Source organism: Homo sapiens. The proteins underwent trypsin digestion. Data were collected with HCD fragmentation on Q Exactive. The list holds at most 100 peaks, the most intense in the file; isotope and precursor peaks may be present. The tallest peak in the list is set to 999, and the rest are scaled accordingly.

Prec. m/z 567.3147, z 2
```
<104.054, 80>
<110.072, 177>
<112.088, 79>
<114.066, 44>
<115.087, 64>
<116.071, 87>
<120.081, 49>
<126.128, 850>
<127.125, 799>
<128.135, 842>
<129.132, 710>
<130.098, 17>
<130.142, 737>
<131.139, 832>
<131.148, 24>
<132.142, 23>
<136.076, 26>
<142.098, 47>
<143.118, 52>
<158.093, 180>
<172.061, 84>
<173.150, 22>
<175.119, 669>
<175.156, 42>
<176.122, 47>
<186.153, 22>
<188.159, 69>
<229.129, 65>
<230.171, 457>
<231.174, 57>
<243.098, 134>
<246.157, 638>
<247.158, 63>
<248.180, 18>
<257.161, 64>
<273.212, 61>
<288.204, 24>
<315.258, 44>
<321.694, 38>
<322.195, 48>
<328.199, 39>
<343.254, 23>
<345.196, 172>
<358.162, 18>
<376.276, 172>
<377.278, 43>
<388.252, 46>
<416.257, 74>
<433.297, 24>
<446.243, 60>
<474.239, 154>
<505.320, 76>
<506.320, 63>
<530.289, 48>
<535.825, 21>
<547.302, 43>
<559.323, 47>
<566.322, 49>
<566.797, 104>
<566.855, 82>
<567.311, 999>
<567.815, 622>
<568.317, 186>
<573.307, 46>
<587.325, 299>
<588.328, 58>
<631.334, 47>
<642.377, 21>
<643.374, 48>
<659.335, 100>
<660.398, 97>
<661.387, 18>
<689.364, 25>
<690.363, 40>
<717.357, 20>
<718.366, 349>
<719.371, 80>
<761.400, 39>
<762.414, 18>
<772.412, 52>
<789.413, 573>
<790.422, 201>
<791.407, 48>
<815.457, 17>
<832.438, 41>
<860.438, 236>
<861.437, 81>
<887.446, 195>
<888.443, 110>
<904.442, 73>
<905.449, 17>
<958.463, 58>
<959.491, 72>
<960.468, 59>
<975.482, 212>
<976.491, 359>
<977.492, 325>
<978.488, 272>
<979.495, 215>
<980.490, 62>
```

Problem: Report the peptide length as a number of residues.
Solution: A total of 8 residues.

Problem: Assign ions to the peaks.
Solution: 175.119 = y1 +R, 416.257 = y4 +AAV, 547.302 = y5 +M, 345.196 = b1 +[+229.1629]-D, 474.239 = b2 +E, 587.325 = b3 +L, 718.366 = b4 +M, 789.413 = b5 +A, 860.438 = b6 +A, 158.093 = y1-NH3, 257.161 = y2-NH3, 328.199 = y3-NH3, 772.412 = y7-NH3, 446.243 = a2, 559.323 = a3, 832.438 = a6, 567.311 = p++, 104.054 = imm(M), 112.088 = imm(R-NH3), 230.171 = cleaved tag, 126.128 = reporter, 127.125 = reporter, 128.135 = reporter, 129.132 = reporter, 130.142 = reporter, 131.139 = reporter, 131.148 = reporter, 132.142 = reporter 13C, 176.122 = y1 13C, 231.174 = cleaved tag 13C, 567.815 = p++ 13C, 568.317 = p++ 13C2, 588.328 = b3 13C, 719.371 = b4 13C, 790.422 = b5 13C, 861.437 = b6 13C

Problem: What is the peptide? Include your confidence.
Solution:
* [+229.1629]-DELMAAVR (prob. 0.99)

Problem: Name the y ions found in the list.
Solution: y1, y4 and y5.

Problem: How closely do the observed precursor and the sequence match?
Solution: The calculated m/z equals 567.3129; accordingly, the error equals +3.1 ppm.

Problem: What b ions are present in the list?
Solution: b1, b2, b3, b4, b5 and b6.

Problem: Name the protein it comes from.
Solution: 26S proteasome non-ATPase regulatory subunit 6 (PSMD6, Q15008), residues 39 to 46.